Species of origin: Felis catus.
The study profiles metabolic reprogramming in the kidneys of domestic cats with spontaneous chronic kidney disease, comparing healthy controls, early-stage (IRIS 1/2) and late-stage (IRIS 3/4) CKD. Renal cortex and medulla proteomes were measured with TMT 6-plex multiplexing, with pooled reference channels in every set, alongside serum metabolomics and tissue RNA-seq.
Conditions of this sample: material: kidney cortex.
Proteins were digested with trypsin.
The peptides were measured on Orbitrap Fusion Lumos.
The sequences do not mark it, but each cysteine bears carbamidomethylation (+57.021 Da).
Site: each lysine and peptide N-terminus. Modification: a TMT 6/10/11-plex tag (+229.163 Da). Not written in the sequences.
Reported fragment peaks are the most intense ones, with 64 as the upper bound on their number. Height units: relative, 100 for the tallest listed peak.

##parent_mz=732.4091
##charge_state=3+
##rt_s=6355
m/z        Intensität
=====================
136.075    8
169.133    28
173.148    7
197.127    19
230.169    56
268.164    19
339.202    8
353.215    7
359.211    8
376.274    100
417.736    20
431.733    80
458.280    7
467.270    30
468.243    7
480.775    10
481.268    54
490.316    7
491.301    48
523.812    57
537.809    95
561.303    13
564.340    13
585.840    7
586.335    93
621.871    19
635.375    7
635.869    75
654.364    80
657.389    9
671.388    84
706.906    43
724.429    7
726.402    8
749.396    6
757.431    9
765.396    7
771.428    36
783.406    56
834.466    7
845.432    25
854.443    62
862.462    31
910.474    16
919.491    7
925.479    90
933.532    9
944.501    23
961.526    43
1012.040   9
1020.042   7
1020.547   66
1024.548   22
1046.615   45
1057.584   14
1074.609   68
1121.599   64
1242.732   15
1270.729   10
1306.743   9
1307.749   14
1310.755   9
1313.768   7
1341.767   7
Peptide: FAREEVIPVAAEYDK (99%)
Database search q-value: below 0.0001; Protein match: Medium-chain specific acyl-CoA dehydrogenase, mitochondrial (ALDH1A3, A0ABI7Y1A1); Location: 115-129; Taxon: Felis catus; Observed mass: 2194.205 Da
Peak identities: {"y1": 376.274, "y2": 491.301, "y3": 654.364, "y4": 783.406, "y5": 854.443, "y6": 925.479, "y7": 1024.548, "y8": 1121.599, "y8++": 561.303, "b5": 862.462, "b5++": 431.733, "b6": 961.526, "b6++": 481.268, "b7": 1074.609, "b7++": 537.809, "b8++": 586.335, "b9": 1270.729, "b9++": 635.869, "b10": 1341.767, "b10++": 671.388, "b11++": 706.906, "b12++": 771.428, "b14++": 910.474, "y4-H2O": 765.396, "b5-NH3": 845.432, "b6-NH3": 944.501, "b7-NH3": 1057.584, "a5": 834.466, "a6": 933.532, "a7": 1046.615, "a9": 1242.732, "a10": 1313.768, "parent-H2O+++": 726.402, "int(PV-CO)": 169.133, "int(PV)": 197.127, "int(PVA)": 268.164, "int(PVAA)": 339.202, "int(PVAAE)": 468.243, "immonium Y": 136.075, "cleaved tag": 230.169}